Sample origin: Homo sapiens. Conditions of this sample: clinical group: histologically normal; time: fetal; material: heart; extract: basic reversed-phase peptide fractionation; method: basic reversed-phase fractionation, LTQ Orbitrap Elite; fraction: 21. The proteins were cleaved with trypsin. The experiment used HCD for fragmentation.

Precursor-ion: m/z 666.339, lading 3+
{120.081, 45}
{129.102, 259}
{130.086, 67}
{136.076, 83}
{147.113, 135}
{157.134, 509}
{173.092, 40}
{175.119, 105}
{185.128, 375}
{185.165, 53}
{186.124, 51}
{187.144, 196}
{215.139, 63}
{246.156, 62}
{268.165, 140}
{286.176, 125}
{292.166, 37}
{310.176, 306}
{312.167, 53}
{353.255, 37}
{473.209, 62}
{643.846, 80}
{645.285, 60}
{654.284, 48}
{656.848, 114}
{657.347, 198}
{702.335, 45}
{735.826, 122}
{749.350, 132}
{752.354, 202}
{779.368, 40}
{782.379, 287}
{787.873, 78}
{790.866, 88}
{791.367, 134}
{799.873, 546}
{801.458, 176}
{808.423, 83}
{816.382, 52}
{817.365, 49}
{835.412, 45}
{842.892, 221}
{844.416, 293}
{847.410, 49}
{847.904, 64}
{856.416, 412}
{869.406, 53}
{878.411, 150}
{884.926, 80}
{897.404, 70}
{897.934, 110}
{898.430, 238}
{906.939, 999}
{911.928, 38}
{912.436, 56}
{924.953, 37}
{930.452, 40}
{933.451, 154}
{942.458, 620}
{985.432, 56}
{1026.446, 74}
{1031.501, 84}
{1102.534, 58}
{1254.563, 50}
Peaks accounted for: 129.10 (y1-H2O+), 130.09 (y1-NH3+), 136.08 (imm. Y), 147.11 (y1+), 157.13 (a2+), 173.09 (internal-AT), 185.13 (b2+), 187.14 (internal-TL-CO), 215.14 (internal-TL), 268.17 (b3-H2O+), 286.18 (b3+), 292.17 (y2-H2O+), 310.18 (y2+), 473.21 (internal-DSNR), 749.35 (y12++), 782.38 (y6+), 790.87 (y13-H2O++), 791.37 (y13-NH3++), 799.87 (y13++), 835.41 (b15-H2O++), 844.42 (b15++), 847.41 (y14-H2O++), 847.90 (y14-NH3++), 856.42 (y14++), 897.40 (y7+), 897.93 (y15-H2O++), 898.43 (y15-NH3++), 906.94 (y15++), 933.45 (y16-H2O++), 942.46 (y16++), 1026.45 (y8+), 1254.56 (y10+)
Candidate peptides:
#1 LATLTSRVEEDSNRDYK [very strong]
Formula: C83H137N25O32
Calculated mass: 1995.9861 Da
Intensity explained: 72%
Bond coverage: 11 of 16
Source protein: Protein phosphatase 1 regulatory subunit 12B (PPP1R12B, O60237)
Organism: Homo sapiens
Observed mass: 1995.995 Da
Residues whose order the peaks leave open: S6-R7, V8-E9, S12-D15